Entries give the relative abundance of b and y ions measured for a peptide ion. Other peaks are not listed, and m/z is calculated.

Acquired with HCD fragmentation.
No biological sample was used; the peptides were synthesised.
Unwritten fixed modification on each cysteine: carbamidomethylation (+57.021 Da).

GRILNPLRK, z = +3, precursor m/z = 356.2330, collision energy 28
147.113 24 y1
214.130 309 b2
220.653 3 b4^2
257.179 500 y4^2
277.674 12 b5^2
303.214 105 y2
314.200 14 y5^2
327.214 698 b3
370.742 3 y6^2
416.298 272 y3
427.285 10 y7^2
440.298 590 b4
460.793 10 b8^2
513.351 999 y4
554.341 383 b5
627.394 81 y5
740.478 3 y6
764.478 3 b7

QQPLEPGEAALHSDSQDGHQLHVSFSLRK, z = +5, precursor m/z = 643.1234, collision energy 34
147.113 452 y1
257.124 671 b2
354.177 123 b3
369.219 109 y6^2
416.298 107 y3
418.753 89 y7^2
470.265 66 y12^3
487.283 207 y8^2
503.330 153 y4
580.304 127 y15^3
596.304 120 b5
607.854 82 y10^2
693.344 457 y18^3
693.357 457 b6
704.894 275 y12^2
731.038 116 y19^3
737.430 999 y6
750.378 121 b7
762.408 243 y13^2
778.396 334 y21^3
836.499 375 y7
840.418 296 y23^3
869.953 155 y15^2
872.769 587 y24^3
970.982 430 y17^2
973.558 329 y8
1039.512 293 y18^2
1086.642 181 y9

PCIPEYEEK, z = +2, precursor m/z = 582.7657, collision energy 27
147.113 204 y1
258.091 751 b2
276.155 102 y2
371.175 504 b3
454.224 26 y7^2
468.228 60 b4
534.239 29 y8^2
568.261 74 y4
794.357 999 y6
889.376 51 b7
907.441 313 y7
1067.471 172 y8

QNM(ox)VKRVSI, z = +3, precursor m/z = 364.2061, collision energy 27
132.102 999 y1
219.134 479 y2
301.703 137 y5^2
309.157 73 b5^2
351.237 278 y6^2
424.755 550 y7^2
474.303 587 y4
480.258 527 b8^2
481.776 727 y8^2
602.398 857 y5
701.467 347 y6

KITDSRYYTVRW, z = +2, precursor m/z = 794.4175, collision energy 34
205.097 48 y1
242.186 65 b2
343.234 21 b3
361.198 47 y2
458.261 84 b4
460.267 35 y3
514.264 12 b8^2
522.275 16 y7^2
561.314 54 y4
564.788 41 b9^2
565.791 999 y8^2
614.322 23 b10^2
623.304 52 y9^2
673.828 35 y10^2
692.373 292 b11^2
724.378 65 y5
730.370 40 y11^2
864.457 10 b7
887.441 152 y6
1027.521 28 b8
1128.568 29 b9
1130.574 24 y8
1227.637 32 b10

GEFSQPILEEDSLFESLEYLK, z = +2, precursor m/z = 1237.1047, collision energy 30
147.113 164 y1
187.071 688 b2
260.197 239 y2
334.140 999 b3
421.172 675 b4
423.260 352 y3
549.230 349 b5
552.303 321 y4
646.283 70 b6
665.387 215 y5
752.419 550 y6
759.367 180 b7
872.451 189 b8
881.461 367 y7
962.993 476 y16^2
1001.494 35 b9
1028.530 655 y8
1141.614 187 y9
1228.646 433 y10
1343.673 370 y11
1472.716 479 y12
1601.758 464 y13
1714.842 358 y14
1827.926 36 y15
1924.979 489 y16

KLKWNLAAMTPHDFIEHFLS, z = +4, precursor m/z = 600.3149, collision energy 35
106.050 41 y1
110.071 999 imm H
219.134 124 y2
242.186 100 b2
335.705 12 b5^2
366.202 35 y3
370.281 32 b3
392.247 63 b6^2
427.766 55 b7^2
463.285 22 b8^2
464.592 20 b12^3
502.934 55 b13^3
503.261 87 y4
528.805 17 b9^2
539.257 14 y14^3
551.957 68 b14^3
556.361 26 b4
572.775 63 y9^2
579.329 28 b10^2
589.652 28 b15^3
621.301 178 y10^2
627.855 13 b11^2
632.304 30 y5
632.666 73 b16^3
670.404 65 b5
671.825 50 y11^2
678.352 106 b17^3
696.384 12 b12^2
719.691 12 y18^3
737.345 33 y12^2
745.388 52 y6
753.898 48 b13^2
772.864 97 y13^2
783.488 39 b6
808.382 70 y14^2
827.432 66 b14^2
854.525 26 b7
883.974 93 b15^2
892.456 27 y7
925.562 16 b8
948.495 220 b16^2
1007.483 34 y8
1056.602 14 b9
1144.542 23 y9
1157.650 14 b10
1241.595 67 y10

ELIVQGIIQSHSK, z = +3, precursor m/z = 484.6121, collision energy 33
147.113 428 y1
234.145 277 y2
243.134 461 b2
350.193 160 y6^2
356.218 116 b3
371.204 178 y3
435.246 301 y8^2
458.236 581 y4
499.275 361 y9^2
548.809 356 y10^2
586.294 663 y5
605.351 110 y11^2
699.378 999 y6
812.462 171 y7
869.484 934 y8
997.543 96 y9